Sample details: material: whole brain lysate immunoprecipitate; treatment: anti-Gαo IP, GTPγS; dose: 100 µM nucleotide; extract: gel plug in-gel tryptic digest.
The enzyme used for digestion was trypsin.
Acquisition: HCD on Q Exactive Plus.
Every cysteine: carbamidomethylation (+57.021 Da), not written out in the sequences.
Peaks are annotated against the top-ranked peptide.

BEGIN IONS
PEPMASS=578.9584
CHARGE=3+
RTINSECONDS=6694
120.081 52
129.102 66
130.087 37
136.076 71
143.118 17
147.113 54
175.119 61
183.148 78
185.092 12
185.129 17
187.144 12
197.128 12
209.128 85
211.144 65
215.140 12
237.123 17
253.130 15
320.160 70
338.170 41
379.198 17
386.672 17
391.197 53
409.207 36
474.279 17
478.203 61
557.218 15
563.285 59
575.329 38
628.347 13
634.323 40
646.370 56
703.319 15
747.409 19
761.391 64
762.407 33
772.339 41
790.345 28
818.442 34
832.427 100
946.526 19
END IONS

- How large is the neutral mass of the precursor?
  With 1.00728 as the proton mass, (m/z − 1.00728) × 3 = 1733.853 Da.

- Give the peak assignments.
  175.119 → y(1)
474.279 → y(3)
575.329 → y(4)
646.370 → y(5)
761.391 → y(6)
832.427 → y(7)
478.203 → b(4)
703.319 → b(6)
790.345 → b(7)
628.347 → y(5)-H2O
772.339 → b(7)-H2O
386.672 → b(7)-H2O++

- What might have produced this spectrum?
  [Gln->pyro-Glu]-QQHTPQSLADATWIR (confidence 0.99)

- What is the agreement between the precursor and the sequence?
  Error +2.8 ppm vs. calculated m/z 578.9568.